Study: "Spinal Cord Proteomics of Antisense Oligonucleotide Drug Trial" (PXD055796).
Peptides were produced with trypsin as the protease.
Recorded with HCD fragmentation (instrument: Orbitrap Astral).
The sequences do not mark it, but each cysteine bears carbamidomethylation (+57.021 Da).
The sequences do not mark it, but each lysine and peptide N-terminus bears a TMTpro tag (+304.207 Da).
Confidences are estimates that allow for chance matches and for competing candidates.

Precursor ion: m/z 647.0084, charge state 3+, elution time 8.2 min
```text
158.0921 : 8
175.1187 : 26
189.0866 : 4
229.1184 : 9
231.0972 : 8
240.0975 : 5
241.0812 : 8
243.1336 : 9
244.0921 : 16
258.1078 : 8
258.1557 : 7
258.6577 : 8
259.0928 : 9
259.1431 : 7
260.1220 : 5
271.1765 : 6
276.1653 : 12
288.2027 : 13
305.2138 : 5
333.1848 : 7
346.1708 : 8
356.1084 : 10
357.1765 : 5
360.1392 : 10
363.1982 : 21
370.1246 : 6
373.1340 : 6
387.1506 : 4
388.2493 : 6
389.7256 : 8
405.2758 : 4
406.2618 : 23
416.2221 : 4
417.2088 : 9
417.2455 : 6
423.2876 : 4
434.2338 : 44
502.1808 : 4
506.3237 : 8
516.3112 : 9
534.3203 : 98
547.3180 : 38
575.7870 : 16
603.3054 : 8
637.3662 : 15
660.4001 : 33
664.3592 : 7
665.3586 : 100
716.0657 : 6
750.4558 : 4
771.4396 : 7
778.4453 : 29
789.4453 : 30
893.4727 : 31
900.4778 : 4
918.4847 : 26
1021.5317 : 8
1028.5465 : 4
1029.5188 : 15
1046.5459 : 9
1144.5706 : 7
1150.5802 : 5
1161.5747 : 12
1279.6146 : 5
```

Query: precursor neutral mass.
1938.003 Da, from (m/z − 1.00728) × 3.

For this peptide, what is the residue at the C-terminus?
Arginine, R.

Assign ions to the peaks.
{"y1": 175.1187, "y2": 276.1653, "y3": 363.1982, "y4": 434.2338, "y5": 547.3180, "y6": 660.4001, "y7": 789.4453, "y8": 918.4847, "y9": 1046.5459, "y10": 1161.5747, "b1": 406.2618, "b2": 534.3203, "b3": 665.3586, "b4": 778.4453, "b5": 893.4727, "b6": 1021.5317, "b7": 1150.5802, "b8": 1279.6146, "y1-17": 158.0921, "y2-18": 258.1557, "y2-17": 259.1431, "y3-17": 346.1708, "y4-18": 416.2221, "y4-17": 417.2088, "y7-18": 771.4396, "y8-18": 900.4778, "y9-18": 1028.5465, "y9-17": 1029.5188, "b2-18": 516.3112, "a2": 506.3237, "a3": 637.3662, "ST internal": 189.0866, "LD internal": 229.1184, "EE-28 internal": 231.0972, "QE-18 internal": 240.0975, "EE-18 internal": 241.0812, "EL internal": 243.1336, "DQ internal": 244.0921, "QE internal": 258.1078, "EE internal": 259.0928, "AST internal": 260.1220, "LDQ internal": 357.1765, "DQE internal": 373.1340, "QEE internal": 387.1506, "DQEE internal": 502.1808, "cleaved tag": 305.2138}

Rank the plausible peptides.
TQMLDQEELLASTR
Match probability: 99%
Competing matches: none found

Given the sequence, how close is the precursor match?
Taking 647.0090 as the calculated m/z, the error equals -1.0 ppm.

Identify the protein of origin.
Kinesin-1 heavy chain (KIF5B, P33176), residues 451 to 464.